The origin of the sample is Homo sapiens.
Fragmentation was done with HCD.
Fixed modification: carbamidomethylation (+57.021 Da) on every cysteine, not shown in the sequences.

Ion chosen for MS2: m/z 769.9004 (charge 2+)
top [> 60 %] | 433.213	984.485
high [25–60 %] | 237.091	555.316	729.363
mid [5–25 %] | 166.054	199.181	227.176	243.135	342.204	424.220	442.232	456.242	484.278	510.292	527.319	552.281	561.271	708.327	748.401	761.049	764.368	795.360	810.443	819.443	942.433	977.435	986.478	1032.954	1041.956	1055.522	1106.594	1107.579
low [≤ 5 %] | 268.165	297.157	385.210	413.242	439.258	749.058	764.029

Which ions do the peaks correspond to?
y1 +M(+15.99): 166.054
y2 +A: 237.091
y4 +PV: 433.213
y5 +Q: 561.271
y7 +PA: 729.363
y10 +PGT: 984.485
y11 +A: 1055.522
b2 +LE: 243.135
b3 +V: 342.204
b4 +A: 413.242
b5 +A: 484.278
b6 +A: 555.316
b9 +PGT: 810.443
b12 +PAQ: 1106.594
a6: 527.319
int PVA: 268.165
int PAQ: 297.157
int PGTPA: 424.220
int PGTPAQ: 552.281

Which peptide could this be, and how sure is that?
LEVAAAPGTPAQPVAM(+15.99)
Estimated confidence: very high
Competing matches: none

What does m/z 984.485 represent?
m/z 984.485 is y10: the last 10 residues (PGTPAQPVAM), charge 1+.

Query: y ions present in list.
y1, y2, y4, y5, y7, y10 and y11.

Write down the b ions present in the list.
b2, b3, b4, b5, b6, b9 and b12.